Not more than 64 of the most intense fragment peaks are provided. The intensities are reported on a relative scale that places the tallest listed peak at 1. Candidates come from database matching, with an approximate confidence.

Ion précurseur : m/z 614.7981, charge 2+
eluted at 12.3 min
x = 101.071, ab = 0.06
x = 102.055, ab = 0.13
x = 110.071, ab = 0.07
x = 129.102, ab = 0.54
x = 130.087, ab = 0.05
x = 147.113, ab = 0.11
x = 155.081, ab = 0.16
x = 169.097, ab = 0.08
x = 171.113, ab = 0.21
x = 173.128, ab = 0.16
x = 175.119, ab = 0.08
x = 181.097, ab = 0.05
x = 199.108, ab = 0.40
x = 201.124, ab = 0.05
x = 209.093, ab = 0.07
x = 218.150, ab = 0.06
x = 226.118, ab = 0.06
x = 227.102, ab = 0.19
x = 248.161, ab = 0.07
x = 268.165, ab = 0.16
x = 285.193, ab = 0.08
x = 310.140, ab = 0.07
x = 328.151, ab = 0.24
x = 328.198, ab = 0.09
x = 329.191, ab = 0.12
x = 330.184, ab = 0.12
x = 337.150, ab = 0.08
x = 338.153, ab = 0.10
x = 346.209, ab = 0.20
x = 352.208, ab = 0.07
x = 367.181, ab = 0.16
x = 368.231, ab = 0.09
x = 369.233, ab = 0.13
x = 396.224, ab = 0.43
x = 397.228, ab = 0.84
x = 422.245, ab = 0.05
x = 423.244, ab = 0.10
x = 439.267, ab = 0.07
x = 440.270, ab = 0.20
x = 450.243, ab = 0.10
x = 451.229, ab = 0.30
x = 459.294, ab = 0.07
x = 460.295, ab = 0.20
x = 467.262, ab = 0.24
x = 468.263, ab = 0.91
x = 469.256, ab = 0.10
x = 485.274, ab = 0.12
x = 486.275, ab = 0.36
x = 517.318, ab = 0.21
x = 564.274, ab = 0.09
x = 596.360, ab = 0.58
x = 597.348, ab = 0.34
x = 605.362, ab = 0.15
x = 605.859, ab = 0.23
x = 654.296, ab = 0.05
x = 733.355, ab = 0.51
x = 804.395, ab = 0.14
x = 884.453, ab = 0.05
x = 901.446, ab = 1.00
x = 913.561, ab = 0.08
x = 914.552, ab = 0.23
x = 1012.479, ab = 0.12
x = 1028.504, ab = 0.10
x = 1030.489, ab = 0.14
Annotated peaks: y1 +K 147.113; y2 +T 248.161; y6 733.355; y6(2+) 367.181; y7 +A 804.395; y8 +P 901.446; y8(2+) 451.229; y9 +E 1030.489; y10(2+) +P 564.274; b2 +TP 199.108; b3 +E 328.151; y1-H2O 129.102; y1-NH3 130.087; y9-H2O 1012.479; b2-H2O 181.097; b3-H2O 310.140; a2 171.113; internal PAPMQE 654.296; imm. Q 101.071; imm. E 102.055
Proposed peptide: TPEPAPMQETK
Confidence: near certain
Other possibilities: nothing close
Modified residues: none | Chemical formula: C52H85N13O19S | Calculated monoisotopic mass: 1227.5805 Da | Backbone bonds with an ion: 7 of 10 | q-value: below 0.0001 | Residues whose order the peaks leave open: P6-E9

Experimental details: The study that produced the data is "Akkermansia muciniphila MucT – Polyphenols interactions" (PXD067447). The material is from Akkermansia muciniphila ATCC BAA-835. Sample details: strain: MucT (ATCC BAA-835); material: cells; medium: basal medium; treatment: vehicle control; time: 21 h. Digestion was done with trypsin. Spectra from Orbitrap Exploris 480, fragmentation method HCD.